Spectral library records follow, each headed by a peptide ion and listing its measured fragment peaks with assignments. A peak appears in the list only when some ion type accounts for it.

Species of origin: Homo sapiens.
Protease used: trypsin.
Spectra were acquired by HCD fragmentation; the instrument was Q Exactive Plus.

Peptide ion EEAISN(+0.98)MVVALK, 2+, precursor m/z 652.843
129.102 | 198 [y(1)-H2O]
130.087 | 103 [y(1)-NH3]
147.113 | 143 [y(1)]
231.098 | 270 [a(2)]
241.083 | 146 [b(2)-H2O]
259.092 | 318 [b(2)]
302.134 | 71 [a(3)]
312.117 | 250 [b(3)-H2O]
330.130 | 294 [b(3)]
331.235 | 121 [y(3)]
430.301 | 101 [y(4)]
479.268 | 58 [y(9)-H2O++]
660.409 | 106 [y(6)]
775.439 | 232 [y(7)]
844.452 | 74 [y(8)-H2O]
862.469 | 999 [y(8)]
975.548 | 153 [y(9)]
1046.598 | 222 [y(10)]
Certainty: very high